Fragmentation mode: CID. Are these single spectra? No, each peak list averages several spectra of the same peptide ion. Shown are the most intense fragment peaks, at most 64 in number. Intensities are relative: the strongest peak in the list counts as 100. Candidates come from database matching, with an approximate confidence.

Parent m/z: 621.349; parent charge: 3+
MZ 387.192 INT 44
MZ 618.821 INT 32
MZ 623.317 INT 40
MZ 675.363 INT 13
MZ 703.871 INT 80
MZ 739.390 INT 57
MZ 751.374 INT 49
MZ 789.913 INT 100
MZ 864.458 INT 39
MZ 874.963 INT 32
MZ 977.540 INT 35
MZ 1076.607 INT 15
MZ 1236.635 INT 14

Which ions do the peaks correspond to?
| m/z | ion |
|---|---|
| 387.192 | y3 +PDR |
| 623.317 | y5 +HV |
| 751.374 | y6 +Q |
| 864.458 | y7 +I |
| 977.540 | y8 +L |
| 1076.607 | y9 +V |
| 1236.635 | y10 +C[Carbamidomethyl] |
| 618.821 | y10++ |
| 675.363 | y11++ +I |
| 703.871 | y12++ +G |
| 739.390 | y13++ +A |
| 789.913 | y14++ +T |
| 874.963 | y16++ +GI |

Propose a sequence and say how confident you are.
LGITAGIC[Carbamidomethyl]VLIQHVPDR
Certainty: 99%